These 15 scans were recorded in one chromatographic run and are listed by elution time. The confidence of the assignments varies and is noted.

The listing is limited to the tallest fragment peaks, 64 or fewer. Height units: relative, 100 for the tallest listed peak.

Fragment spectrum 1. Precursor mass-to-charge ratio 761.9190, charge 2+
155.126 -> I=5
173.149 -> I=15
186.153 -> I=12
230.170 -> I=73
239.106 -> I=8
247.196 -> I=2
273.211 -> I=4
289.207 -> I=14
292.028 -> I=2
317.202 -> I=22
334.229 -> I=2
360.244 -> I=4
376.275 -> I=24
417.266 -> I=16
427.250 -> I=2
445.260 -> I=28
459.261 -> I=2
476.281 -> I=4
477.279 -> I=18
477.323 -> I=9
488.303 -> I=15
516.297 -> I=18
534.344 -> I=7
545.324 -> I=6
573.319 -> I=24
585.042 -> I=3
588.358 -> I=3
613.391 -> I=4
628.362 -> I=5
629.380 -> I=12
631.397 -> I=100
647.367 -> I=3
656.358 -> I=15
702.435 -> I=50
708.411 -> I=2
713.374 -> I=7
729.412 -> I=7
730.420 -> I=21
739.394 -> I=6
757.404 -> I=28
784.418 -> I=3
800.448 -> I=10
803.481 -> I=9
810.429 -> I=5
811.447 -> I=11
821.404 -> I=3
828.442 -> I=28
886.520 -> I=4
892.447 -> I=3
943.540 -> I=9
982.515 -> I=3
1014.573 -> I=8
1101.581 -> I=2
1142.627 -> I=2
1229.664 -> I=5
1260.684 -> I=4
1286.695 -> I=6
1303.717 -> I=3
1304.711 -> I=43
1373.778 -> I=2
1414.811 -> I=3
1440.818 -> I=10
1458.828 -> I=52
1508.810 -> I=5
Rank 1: [TMT6plex]-SQAGM[Oxidation]TAPGTK[TMT6plex], probability 0.99
Error: +0.5 ppm
Matched intensity: 62%
Order taken from the database: none
Fragment annotation: [(631.40, "y4+"), (230.17, "tag ion"), (702.44, "y5+"), (445.26, "b2+"), (757.40, "b6-CH4SO+"), (828.44, "b7-CH4SO+"), (376.28, "y1+"), (573.32, "b4+"), (317.20, "b1+"), (516.30, "b3+"), (417.27, "a2+"), (656.36, "b5-CH4SO+"), (488.30, "a3+"), (289.21, "a1+"), (477.32, "y2+"), (943.54, "y8-CH4SO+"), (803.48, "y6+"), (1014.57, "y9-CH4SO+"), (534.34, "y3+"), (545.32, "a4+"), (613.39, "y4-H2O+"), (886.52, "y7-CH4SO+"), (982.52, "b9-CH4SO+"), (892.45, "b7+"), (821.40, "b6+"), (427.25, "b2-H2O+")]

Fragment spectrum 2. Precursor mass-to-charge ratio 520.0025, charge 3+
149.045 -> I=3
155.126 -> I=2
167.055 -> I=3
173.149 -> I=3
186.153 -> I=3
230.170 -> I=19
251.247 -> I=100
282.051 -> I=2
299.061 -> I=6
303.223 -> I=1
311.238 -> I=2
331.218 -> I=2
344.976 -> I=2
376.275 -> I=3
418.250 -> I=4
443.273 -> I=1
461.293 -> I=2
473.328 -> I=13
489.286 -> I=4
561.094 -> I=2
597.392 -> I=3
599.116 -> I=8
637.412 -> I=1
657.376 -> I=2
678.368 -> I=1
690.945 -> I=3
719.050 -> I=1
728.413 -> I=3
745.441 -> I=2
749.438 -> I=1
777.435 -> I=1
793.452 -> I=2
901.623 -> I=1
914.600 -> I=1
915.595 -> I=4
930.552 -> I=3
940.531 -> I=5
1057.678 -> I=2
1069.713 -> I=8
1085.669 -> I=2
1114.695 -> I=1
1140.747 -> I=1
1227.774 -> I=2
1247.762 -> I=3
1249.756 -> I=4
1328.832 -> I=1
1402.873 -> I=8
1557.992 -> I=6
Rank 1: [TMT6plex]-TSAPAAK[TMT6plex]PK[TMT6plex], probability 0.99
Error: -0.1 ppm
Matched intensity: 29%
Order taken from the database: P4-A5
Fragment annotation: [(230.17, "tag ion"), (473.33, "y2+"), (1069.71, "y6+"), (1557.99, "prec+"), (489.29, "b3+"), (418.25, "b2+"), (376.28, "y1+"), (728.41, "b6+"), (1085.67, "b7+"), (461.29, "a3+"), (657.38, "b5+"), (331.22, "b1+"), (1057.68, "a7+"), (1227.77, "y8+"), (303.22, "a1+"), (1140.75, "y7+"), (901.62, "y4+")]

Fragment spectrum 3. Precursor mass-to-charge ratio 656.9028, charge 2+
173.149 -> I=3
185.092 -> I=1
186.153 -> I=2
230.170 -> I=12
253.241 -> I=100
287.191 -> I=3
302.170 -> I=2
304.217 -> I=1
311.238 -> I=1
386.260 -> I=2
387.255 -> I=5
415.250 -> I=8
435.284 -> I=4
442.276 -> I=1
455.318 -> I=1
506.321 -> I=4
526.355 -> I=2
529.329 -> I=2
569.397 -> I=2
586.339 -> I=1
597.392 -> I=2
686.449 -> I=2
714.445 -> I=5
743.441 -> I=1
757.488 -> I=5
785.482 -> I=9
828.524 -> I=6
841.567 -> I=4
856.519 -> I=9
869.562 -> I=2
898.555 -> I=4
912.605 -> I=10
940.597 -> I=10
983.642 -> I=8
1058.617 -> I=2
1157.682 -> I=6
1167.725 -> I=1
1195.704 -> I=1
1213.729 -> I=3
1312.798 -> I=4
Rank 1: [TMT6plex]-GQPK[TMT6plex]AAPSV, probability 0.99
Error: -0.4 ppm
Matched intensity: 28%
Order taken from the database: P3-K4, P7-V9
Fragment annotation: [(230.17, "tag ion"), (940.60, "b5+"), (912.61, "a5+"), (415.25, "b2+"), (387.26, "a2+"), (1312.80, "prec+"), (435.28, "b4++"), (506.32, "b6++"), (898.56, "y7+"), (841.57, "a4+"), (287.19, "b1+"), (869.56, "b4+"), (302.17, "y3+")]

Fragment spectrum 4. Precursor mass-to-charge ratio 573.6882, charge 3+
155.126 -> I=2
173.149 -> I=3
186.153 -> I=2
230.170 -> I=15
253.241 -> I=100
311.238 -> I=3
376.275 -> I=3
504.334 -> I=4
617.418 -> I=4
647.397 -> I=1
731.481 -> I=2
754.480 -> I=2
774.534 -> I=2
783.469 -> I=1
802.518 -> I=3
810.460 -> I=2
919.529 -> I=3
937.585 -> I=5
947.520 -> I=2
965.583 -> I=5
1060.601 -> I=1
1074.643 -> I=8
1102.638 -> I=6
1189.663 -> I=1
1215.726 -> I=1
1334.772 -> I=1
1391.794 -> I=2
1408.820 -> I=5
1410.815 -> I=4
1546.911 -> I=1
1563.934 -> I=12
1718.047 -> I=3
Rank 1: [TMT6plex]-GSK[TMT6plex]AYHLQK[TMT6plex], probability 0.90
Error: -1.2 ppm
Matched intensity: 28%
Order taken from the database: G1-K3
Fragment annotation: [(230.17, "tag ion"), (1074.64, "a6+"), (1102.64, "b6+"), (937.59, "a5+"), (965.58, "b5+"), (617.42, "y3+"), (504.33, "y2+"), (376.28, "y1+"), (802.52, "b4+"), (754.48, "y4+"), (731.48, "b3+"), (1215.73, "b7+")]

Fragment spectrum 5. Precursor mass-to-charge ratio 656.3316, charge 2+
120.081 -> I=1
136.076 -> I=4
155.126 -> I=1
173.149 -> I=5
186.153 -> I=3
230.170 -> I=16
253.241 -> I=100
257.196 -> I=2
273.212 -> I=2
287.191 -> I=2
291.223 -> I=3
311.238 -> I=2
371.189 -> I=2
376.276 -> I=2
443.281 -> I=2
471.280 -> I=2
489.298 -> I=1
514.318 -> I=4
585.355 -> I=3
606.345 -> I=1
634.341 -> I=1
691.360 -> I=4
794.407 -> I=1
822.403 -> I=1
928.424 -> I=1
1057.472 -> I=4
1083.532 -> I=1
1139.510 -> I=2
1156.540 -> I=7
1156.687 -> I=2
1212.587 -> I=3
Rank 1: [TMT6plex]-GPSYGMSREV, probability 0.90
Error: -0.4 ppm
Matched intensity: 20%
Order taken from the database: S7-V10
Fragment annotation: [(230.17, "tag ion"), (136.08, "immonium Y"), (691.36, "b5+"), (443.28, "a3+"), (287.19, "b1+"), (471.28, "b3+"), (794.41, "a6+"), (606.35, "a4+"), (634.34, "b4+"), (928.42, "y8+"), (822.40, "b6+")]

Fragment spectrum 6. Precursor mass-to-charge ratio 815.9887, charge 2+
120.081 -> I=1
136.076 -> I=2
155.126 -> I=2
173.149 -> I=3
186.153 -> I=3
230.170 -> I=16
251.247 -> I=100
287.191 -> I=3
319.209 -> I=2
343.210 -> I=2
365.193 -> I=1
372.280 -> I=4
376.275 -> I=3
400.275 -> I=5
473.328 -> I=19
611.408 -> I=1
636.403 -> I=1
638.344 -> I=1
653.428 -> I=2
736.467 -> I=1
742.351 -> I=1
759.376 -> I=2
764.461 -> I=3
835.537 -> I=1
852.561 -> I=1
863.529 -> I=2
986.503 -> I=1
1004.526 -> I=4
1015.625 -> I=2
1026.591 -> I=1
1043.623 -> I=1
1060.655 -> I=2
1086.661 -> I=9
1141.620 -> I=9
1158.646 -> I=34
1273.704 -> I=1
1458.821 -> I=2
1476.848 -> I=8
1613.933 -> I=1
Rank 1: [TMT6plex]-GLPRQVYDPK[TMT6plex], probability 0.99
Error: +1.2 ppm
Matched intensity: 42%
Order taken from the database: P3-R4, Q5-Y7
Fragment annotation: [(1158.65, "b8+"), (473.33, "y2+"), (230.17, "tag ion"), (1141.62, "b8-NH3+"), (400.28, "b2+"), (372.28, "a2+"), (764.46, "b5-NH3+"), (376.28, "y1+"), (287.19, "b1+"), (863.53, "b6-NH3+"), (653.43, "b4+"), (759.38, "PRQVYD internal"), (136.08, "immonium Y"), (1015.63, "a7+"), (1026.59, "b7-NH3+"), (1043.62, "b7+"), (636.40, "b4-NH3+")]

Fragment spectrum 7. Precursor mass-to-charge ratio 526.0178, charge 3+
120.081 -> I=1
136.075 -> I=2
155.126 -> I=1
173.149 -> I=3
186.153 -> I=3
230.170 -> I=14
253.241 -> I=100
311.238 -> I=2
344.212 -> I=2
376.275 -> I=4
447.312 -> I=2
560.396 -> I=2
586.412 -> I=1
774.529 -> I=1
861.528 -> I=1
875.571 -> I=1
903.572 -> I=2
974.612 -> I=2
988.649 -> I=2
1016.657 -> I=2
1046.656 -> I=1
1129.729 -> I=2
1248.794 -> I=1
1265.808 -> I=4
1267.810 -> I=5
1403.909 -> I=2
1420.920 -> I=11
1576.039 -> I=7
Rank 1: [TMT6plex]-GTGK[TMT6plex]TLLAK[TMT6plex], probability 0.90
Error: -0.8 ppm
Matched intensity: 21%
Order taken from the database: G1-K4
Fragment annotation: [(230.17, "tag ion"), (1576.04, "prec+"), (376.28, "y1+"), (1016.66, "b6+"), (988.65, "a6+"), (447.31, "y2+"), (560.40, "y3+"), (903.57, "b5+"), (1129.73, "b7+"), (774.53, "y5+"), (875.57, "a5+")]

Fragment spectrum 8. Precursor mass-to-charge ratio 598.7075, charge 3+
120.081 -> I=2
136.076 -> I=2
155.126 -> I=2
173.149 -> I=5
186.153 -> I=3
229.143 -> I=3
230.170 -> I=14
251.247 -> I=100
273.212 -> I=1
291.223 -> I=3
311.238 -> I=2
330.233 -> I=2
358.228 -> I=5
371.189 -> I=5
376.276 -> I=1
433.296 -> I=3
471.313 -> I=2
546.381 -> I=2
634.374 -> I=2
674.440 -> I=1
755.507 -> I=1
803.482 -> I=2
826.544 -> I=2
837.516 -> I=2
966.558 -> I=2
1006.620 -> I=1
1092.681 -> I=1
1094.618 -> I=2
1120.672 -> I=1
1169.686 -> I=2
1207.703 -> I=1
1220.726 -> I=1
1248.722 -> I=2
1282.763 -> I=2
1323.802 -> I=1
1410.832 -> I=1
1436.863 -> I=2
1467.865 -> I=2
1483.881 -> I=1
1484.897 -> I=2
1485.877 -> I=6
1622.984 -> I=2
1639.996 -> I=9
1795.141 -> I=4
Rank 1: [TMT6plex]-QLYK[TMT6plex]EQLGK[TMT6plex], probability 0.90
Error: -0.7 ppm
Matched intensity: 19%
Order taken from the database: none
Fragment annotation: [(230.17, "tag ion"), (358.23, "b1+"), (433.30, "y2+"), (471.31, "b2+"), (803.48, "y5+"), (330.23, "a1+"), (634.37, "b3+"), (1248.72, "b6+"), (136.08, "immonium Y"), (546.38, "y3+"), (674.44, "y4+"), (1120.67, "b5+"), (1323.80, "y7+"), (376.28, "y1+"), (1092.68, "a5+")]

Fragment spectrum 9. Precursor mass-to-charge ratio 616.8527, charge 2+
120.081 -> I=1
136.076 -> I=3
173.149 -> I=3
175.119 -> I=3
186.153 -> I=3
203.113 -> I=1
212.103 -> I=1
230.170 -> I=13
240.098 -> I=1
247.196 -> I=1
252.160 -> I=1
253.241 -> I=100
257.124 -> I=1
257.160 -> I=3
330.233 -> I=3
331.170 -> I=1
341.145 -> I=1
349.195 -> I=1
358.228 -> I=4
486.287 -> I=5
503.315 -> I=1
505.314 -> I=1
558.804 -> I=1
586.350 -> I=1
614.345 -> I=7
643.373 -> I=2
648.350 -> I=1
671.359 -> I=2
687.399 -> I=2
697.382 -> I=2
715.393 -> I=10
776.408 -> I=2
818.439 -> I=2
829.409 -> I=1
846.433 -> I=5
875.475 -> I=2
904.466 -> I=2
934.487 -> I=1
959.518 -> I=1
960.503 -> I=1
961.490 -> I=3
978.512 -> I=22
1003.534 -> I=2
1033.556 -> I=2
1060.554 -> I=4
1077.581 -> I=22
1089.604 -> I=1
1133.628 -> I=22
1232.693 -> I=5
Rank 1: [TMT6plex]-QQQTMLRV, probability 0.99
Error: -0.1 ppm
Matched intensity: 23%
Order taken from the database: R7-V8
Fragment annotation: [(230.17, "tag ion"), (715.39, "b4+"), (614.35, "b3+"), (846.43, "b5+"), (1232.69, "prec+"), (486.29, "b2+"), (358.23, "b1+"), (257.16, "y2-NH3+"), (330.23, "a1+"), (875.48, "y7+"), (697.38, "b4-H2O+"), (687.40, "a4+"), (818.44, "a5+"), (959.52, "b6+"), (829.41, "b5-NH3+"), (586.35, "a3+")]

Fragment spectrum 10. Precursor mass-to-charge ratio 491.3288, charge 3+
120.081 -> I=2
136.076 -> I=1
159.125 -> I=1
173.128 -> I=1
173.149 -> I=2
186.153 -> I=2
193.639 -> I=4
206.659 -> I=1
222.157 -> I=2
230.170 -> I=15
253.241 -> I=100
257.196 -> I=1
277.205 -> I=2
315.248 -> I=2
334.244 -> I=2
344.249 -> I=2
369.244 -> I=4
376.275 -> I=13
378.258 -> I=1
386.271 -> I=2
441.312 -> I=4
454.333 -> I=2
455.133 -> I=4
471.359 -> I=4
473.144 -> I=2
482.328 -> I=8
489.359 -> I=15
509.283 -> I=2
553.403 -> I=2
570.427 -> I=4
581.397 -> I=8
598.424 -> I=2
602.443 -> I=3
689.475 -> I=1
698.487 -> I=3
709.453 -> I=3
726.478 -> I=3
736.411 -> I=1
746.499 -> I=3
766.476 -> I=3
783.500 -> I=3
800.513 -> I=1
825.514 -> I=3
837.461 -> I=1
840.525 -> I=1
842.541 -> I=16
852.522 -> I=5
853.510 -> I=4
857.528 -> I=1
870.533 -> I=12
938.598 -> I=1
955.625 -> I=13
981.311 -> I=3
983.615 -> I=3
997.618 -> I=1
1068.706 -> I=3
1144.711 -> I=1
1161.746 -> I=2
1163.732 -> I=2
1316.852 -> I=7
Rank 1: [TMT6plex]-RLVQGSILK[TMT6plex], probability 0.99
Error: -0.4 ppm
Matched intensity: 48%
Order taken from the database: L2-V3
Fragment annotation: [(842.54, "a6+"), (489.36, "y2+"), (230.17, "tag ion"), (955.63, "a7+"), (376.28, "y1+"), (870.53, "b6+"), (581.40, "b3-NH3+"), (482.33, "b2-NH3+"), (852.52, "b6-H2O+"), (853.51, "b6-NH3+"), (471.36, "a2+"), (570.43, "a3+"), (193.64, "b1++"), (766.48, "b5-NH3+"), (746.50, "y5+"), (783.50, "b5+"), (1068.71, "y8-H2O+"), (698.49, "a4+"), (709.45, "b4-NH3+"), (726.48, "b4+"), (983.62, "b7+"), (602.44, "y3+"), (386.27, "b1+"), (598.42, "b3+"), (689.48, "y4+"), (857.53, "y6-NH3+")]

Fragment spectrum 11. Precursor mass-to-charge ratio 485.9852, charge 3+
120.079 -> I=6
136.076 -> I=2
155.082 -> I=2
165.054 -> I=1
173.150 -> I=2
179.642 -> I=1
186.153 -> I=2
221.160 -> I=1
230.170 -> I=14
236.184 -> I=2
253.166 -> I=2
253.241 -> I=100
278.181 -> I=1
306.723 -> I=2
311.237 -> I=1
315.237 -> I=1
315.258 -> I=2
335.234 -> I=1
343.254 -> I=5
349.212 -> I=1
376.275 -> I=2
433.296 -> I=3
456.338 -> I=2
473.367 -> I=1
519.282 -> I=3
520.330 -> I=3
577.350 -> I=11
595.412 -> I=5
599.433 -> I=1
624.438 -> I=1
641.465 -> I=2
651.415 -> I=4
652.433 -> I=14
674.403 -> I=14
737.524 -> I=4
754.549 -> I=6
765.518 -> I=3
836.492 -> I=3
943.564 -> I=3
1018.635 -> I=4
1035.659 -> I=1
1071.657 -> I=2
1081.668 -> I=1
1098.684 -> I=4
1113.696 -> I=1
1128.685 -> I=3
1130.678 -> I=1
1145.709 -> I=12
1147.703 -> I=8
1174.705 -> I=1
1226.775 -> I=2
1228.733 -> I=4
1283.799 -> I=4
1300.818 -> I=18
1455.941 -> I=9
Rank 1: [TMT6plex]-LLRGLPGSGK[TMT6plex], probability 0.50 or [TMT6plex]-ILRGLPGSGK[TMT6plex], probability 0.50
These differ only by I and L, which have the same mass.
Fragment annotation for the first candidate: [(674.40, "y5+"), (652.43, "b4-NH3+"), (230.17, "tag ion"), (577.35, "y4+"), (1455.94, "prec+"), (595.41, "b3-NH3+"), (343.25, "b1+"), (520.33, "y3+"), (765.52, "b5-NH3+"), (433.30, "y2+"), (456.34, "b2+"), (315.26, "a1+"), (306.72, "b3++"), (376.28, "y1+"), (335.23, "b4++"), (1113.70, "y9+")]

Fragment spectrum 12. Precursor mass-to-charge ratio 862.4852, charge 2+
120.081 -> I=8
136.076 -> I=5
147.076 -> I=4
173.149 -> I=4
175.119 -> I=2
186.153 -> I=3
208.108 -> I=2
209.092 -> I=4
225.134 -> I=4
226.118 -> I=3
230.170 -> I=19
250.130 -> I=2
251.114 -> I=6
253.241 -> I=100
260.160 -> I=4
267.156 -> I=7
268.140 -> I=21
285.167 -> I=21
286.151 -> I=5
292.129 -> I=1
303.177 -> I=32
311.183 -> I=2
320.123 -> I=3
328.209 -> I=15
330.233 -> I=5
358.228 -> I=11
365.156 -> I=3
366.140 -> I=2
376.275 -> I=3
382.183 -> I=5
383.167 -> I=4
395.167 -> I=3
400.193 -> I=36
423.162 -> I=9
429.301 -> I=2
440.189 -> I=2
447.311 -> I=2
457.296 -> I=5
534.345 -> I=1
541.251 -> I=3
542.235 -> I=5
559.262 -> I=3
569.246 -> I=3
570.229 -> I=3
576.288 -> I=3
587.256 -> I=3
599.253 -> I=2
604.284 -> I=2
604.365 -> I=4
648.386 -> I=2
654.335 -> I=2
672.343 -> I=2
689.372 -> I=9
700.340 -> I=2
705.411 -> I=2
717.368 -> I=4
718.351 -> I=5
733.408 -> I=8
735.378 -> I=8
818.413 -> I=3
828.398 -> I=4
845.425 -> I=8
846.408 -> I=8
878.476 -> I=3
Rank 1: [TMT6plex]-QVFEITENSAK[TMT6plex], probability 0.90
Error: +0.0 ppm
Matched intensity: 16%
Order taken from the database: T6-E7
Fragment annotation: [(230.17, "tag ion"), (358.23, "b1+"), (733.41, "b4+"), (120.08, "immonium F"), (457.30, "b2+"), (330.23, "a1+"), (604.37, "b3+"), (376.28, "y1+"), (878.48, "y6+"), (648.39, "y4+"), (429.30, "a2+"), (705.41, "a4+"), (447.31, "y2+"), (534.35, "y3+")]

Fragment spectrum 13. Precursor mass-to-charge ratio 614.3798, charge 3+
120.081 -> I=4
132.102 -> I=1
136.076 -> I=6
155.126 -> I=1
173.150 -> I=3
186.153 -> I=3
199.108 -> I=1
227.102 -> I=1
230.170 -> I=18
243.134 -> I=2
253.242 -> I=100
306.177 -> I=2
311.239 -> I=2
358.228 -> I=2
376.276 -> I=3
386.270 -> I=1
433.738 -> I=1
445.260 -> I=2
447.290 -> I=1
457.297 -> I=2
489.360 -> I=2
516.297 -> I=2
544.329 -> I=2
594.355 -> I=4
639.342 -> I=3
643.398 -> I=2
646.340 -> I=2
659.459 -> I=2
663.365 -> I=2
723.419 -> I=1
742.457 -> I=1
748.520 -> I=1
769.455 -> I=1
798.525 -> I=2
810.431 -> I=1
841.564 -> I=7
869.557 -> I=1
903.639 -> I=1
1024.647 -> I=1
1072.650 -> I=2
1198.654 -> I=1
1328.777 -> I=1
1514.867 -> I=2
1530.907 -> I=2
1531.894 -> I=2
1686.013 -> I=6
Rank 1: [TMT6plex]-QSAFFQGK[TMT6plex]LK[TMT6plex], probability 0.90
Error: -0.2 ppm
Matched intensity: 20%
Order taken from the database: G7-K8
Fragment annotation: [(230.17, "tag ion"), (120.08, "immonium F"), (376.28, "y1+"), (358.23, "b1+"), (663.37, "b4+"), (516.30, "b3+"), (445.26, "b2+"), (646.34, "b4-NH3+"), (489.36, "y2+"), (742.46, "y9++"), (903.64, "y4+"), (810.43, "b5+")]

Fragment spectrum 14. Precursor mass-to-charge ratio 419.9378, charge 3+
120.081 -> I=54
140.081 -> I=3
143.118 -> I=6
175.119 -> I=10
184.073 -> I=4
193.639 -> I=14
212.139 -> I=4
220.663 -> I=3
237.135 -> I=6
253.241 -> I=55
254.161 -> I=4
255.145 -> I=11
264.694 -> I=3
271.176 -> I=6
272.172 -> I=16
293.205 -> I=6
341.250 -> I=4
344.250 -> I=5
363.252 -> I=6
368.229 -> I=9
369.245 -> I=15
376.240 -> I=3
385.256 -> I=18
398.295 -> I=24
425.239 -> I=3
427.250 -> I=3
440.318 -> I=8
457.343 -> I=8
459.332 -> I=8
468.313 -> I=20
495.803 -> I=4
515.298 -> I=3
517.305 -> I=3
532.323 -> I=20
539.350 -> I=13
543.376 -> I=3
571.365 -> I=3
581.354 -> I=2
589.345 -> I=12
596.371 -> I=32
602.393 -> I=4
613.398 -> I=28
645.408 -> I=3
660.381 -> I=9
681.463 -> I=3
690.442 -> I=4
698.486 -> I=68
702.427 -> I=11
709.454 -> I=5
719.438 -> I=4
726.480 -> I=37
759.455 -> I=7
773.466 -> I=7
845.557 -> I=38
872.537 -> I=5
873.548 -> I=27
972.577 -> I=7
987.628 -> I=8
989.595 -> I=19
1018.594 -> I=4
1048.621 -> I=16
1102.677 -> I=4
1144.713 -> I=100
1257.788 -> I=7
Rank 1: no peptide assigned

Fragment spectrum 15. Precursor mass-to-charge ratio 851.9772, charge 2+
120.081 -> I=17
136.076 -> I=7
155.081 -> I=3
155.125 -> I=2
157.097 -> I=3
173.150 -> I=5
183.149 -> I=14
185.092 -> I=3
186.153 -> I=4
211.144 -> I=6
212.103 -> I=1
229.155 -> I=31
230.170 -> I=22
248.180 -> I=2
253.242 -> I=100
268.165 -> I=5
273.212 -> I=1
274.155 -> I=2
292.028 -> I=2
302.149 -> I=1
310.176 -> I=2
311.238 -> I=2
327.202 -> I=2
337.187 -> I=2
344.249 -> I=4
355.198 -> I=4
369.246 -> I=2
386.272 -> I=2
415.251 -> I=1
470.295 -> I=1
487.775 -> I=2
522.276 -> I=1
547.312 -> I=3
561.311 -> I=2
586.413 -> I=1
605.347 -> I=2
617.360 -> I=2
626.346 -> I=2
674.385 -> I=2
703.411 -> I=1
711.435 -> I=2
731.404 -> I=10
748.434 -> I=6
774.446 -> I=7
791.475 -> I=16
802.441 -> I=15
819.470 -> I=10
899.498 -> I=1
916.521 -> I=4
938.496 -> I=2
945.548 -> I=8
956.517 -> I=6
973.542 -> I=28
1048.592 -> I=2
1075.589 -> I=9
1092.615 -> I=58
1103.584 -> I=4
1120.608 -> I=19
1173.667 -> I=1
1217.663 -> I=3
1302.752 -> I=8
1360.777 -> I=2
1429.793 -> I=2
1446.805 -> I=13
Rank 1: [TMT6plex]-RTFGGAPGFPLGSPL, probability 0.99
Error: -0.4 ppm
Matched intensity: 55%
Order taken from the database: T2-G5, L11-S13, P14-L15
Fragment annotation: [(1092.62, "a9+"), (229.16, "y2+"), (973.54, "b8+"), (230.17, "tag ion"), (1120.61, "b9+"), (120.08, "immonium F"), (791.48, "a6+"), (802.44, "b6-NH3+"), (731.40, "b5-NH3+"), (819.47, "b6+"), (945.55, "a8+"), (956.52, "b8-NH3+"), (211.14, "y2-H2O+"), (748.43, "b5+"), (268.17, "PLG internal"), (355.20, "y4-H2O+"), (916.52, "b7+"), (1103.58, "b9-NH3+"), (1217.66, "b10+"), (674.39, "b4-NH3+"), (386.27, "b1+"), (617.36, "b3-NH3+"), (470.30, "b2-NH3+"), (899.50, "b7-NH3+"), (302.15, "PGF internal")]

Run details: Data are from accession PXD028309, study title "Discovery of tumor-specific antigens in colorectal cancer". The sample is from Homo sapiens. The study searches for MHC class I-presented tumor-specific antigens in colorectal cancer using a proteogenomic approach with personalized RNA-seq databases. Immunopeptidomes were profiled from colorectal cancer cell lines (four TMT-multiplexed technical replicates per line) and from patient tumors with matched normal adjacent tissue multiplexed in one run per patient. The sample: material: colon tissue (tumor and matched normal adjacent tissue); clinical group: colorectal cancer patient; extract: MHC class I immunoprecipitation (W6/32); tmt channels: normal adjacent tissue (126) and tumor (127N). Proteins were proteolysed with trypsin. The mass spectrometer used for acquisition was Orbitrap Exploris 480.